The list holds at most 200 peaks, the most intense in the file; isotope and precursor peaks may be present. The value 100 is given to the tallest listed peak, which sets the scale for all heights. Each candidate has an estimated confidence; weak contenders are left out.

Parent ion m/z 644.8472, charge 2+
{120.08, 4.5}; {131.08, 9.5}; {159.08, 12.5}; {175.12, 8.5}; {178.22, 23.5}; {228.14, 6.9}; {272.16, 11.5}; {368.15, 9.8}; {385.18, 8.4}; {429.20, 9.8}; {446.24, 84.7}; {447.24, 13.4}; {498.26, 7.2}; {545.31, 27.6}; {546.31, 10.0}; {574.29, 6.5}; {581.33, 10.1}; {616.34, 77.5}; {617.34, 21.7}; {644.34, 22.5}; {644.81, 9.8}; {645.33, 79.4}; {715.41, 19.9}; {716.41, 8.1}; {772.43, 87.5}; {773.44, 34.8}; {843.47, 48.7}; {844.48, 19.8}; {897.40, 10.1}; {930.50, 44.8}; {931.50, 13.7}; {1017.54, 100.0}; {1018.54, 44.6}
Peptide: SSISAAGVAVPSSR (good, 90%)
Formula: C53H93N17O20 | Precursor error: +1.2 ppm | Protein: Uncharacterized protein (I4F81_010888, A0ACC3CDQ0) | Location: 399-412 | Measured neutral mass: 1287.680 Da
Peak annotations: 772.43 [y_8+]; 446.24 [y_4+]; 616.34 [y_6+]; 843.47 [b_10+]; 773.44 [y_8+ 13C]; 545.31 [y_5+]; 715.41 [y_7+]; 844.48 [b_10+ 13C]; 447.24 [y_4+ 13C]; 159.08 [int. SA]; 272.16 [int. ISA]; 546.31 [y_5+ 13C]; 429.20 [y_4-NH3+]; 131.08 [int. SA-CO]; 175.12 [y_1+]; 228.14 [int. AGV]; 574.29 [b_7+]

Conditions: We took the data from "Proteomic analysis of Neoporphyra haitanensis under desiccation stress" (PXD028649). Biological source: Pyropia haitanensis. Conditions of this sample: material: thalli; treatment: desiccation to 5% relative water content. Peptides were produced with trypsin as the protease. Instrument = Orbitrap Fusion Lumos; fragmentation = HCD.